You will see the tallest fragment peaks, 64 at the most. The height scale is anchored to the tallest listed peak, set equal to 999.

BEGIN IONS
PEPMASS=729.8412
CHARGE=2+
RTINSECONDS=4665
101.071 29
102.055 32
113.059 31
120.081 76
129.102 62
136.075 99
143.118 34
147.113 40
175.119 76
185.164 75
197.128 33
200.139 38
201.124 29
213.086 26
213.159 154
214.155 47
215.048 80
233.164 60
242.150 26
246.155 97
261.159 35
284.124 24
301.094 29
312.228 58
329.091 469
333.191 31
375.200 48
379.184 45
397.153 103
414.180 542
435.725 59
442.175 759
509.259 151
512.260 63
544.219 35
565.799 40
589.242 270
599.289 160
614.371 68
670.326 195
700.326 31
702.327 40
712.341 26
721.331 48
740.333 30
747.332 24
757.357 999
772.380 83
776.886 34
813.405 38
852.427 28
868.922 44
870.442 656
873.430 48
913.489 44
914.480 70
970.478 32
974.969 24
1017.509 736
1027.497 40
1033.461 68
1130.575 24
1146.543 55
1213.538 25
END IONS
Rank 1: C(+39.99)ANIFISASHEAR
Probability: 0.75
Other candidates: nothing close
Precursor neutral mass: 1457.668 Da
What each peak is: imm. E 102.055, imm. F 120.081, y1 175.119, internal-IS 201.124, b2 215.048, internal-IF-CO 233.164, y2 246.155, internal-IF 261.159, a3 301.094, b3 329.091, y3 375.200, y7++ 379.184, a4 414.180, y8++ 435.725, b4 442.175, y9++ 509.259, y4 512.260, y10++ 565.799, b5 589.242, y5 599.289, y6 670.326, b6 702.327, prec-NH3++ 721.331, y7-NH3 740.333, y7 757.357, y8-H2O 852.427, y8 870.442, y9 1017.509, b11 1213.538

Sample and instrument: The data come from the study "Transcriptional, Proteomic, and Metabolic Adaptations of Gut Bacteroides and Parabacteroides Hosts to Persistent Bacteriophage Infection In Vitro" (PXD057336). The enzyme used for digestion was trypsin. Mass spectrometer: Orbitrap Exploris 480. Fragmentation method: HCD.